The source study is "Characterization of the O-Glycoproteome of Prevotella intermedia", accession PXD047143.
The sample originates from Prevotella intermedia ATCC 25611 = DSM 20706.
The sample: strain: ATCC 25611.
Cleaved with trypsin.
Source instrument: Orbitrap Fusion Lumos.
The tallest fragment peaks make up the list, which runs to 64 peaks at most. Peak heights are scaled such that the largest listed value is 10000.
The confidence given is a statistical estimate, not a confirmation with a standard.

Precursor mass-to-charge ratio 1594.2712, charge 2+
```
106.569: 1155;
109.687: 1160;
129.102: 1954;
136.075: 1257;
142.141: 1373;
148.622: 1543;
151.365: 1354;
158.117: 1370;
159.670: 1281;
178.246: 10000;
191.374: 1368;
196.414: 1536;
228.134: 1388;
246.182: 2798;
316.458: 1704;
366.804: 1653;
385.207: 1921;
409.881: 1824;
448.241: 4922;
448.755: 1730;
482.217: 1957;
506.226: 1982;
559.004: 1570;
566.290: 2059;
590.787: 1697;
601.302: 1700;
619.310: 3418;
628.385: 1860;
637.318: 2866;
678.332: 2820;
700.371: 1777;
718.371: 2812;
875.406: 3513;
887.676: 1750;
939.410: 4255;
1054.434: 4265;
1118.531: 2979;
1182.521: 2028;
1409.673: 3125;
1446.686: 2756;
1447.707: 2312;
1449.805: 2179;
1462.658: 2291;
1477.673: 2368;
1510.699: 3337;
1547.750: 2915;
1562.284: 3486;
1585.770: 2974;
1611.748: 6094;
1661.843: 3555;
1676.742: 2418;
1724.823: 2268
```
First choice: LTSTYAVANNGGNTVITTNLKDNM(ox)TESDVK
Estimated confidence: 90%
Alternatives: none close
Mods: oxidation on M24; Precursor mass error: -2.3 ppm; Intensity explained: 55%
Ion assignments: 129.102 -> y1-H2O; 136.075 -> imm Y; 228.134 -> internal NL; 246.182 -> y2; 385.207 -> b4-H2O; 448.241 -> y4; 566.290 -> b5; 619.310 -> b6-H2O; 637.318 -> b6; 678.332 -> y6; 718.371 -> b7-H2O; 875.406 -> y8-CH4SO; 939.410 -> y8; 1054.434 -> y9; 1118.531 -> y10-CH4SO; 1182.521 -> y10; 1409.673 -> y12; 1446.686 -> b15-NH3; 1510.699 -> y13; 1547.750 -> y14-CH4SO; 1562.284 -> parent-CH4SO++; 1585.770 -> parent-NH3++; 1611.748 -> y14; 1724.823 -> y15